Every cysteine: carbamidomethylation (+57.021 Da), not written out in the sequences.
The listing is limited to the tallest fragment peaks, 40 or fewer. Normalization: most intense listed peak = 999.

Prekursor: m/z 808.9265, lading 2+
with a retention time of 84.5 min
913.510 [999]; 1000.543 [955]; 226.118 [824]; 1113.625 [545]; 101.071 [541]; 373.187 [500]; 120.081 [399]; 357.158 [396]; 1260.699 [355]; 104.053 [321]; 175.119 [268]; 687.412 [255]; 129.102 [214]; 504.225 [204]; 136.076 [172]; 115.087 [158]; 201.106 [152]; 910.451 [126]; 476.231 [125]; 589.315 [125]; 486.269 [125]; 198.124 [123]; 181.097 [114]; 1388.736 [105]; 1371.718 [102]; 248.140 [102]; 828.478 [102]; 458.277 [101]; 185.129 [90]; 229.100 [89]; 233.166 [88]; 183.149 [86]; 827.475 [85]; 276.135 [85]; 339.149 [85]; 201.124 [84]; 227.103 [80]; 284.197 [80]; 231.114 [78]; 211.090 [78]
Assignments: 175.119 = y1, 687.412 = y6, 913.510 = y8, 1000.543 = y9, 1113.625 = y10, 1260.699 = y11, 1388.736 = y12, 229.100 = b2, 357.158 = b3, 504.225 = b4, 1371.718 = y12-NH3, 211.090 = b2-H2O, 339.149 = b3-H2O, 201.106 = a2, 476.231 = a4, 198.124 = int PQ-CO, 201.124 = int LS, 226.118 = int PQ, 227.103 = int PE, 248.140 = int QF-CO, 276.135 = int QF, 373.187 = int PQF, 486.269 = int PQFL, 101.071 = imm. Q, 104.053 = imm. M, 120.081 = imm. F
ID: MPQFLSPEAQSLLR
Match confidence: very strong
Modifications: none; Elemental formula: C72H117N19O21S; Share of listed intensity explained: 83%; Protein match: Ribosomal protein S6 kinase alpha-3 (RPS6KA3, P51812); Position in protein: 287-300; Taxon: Homo sapiens

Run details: Derived from Homo sapiens. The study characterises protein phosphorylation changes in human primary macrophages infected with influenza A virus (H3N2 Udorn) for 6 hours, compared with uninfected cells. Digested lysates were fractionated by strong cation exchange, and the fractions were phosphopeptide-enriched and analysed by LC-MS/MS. HEPES/NP-40 lysis, reduction, alkylation, in-solution trypsin digestion, C18 desalting, SCX fractionation, Fe-IMAC phosphopeptide enrichment; EASY-nLC C18 nano-LC on a Q Exactive, positive-mode DDA top-10 HCD, 110 min gradient. The sample: material: primary macrophages; treatment: influenza A virus infection (H3N2 Udorn); time: 6 h; extract: phosphopeptide enrichment (iron affinity); method: Q Exactive positive DDA top10 HCD, 110 min gradient. MS2 fragmentation method: HCD.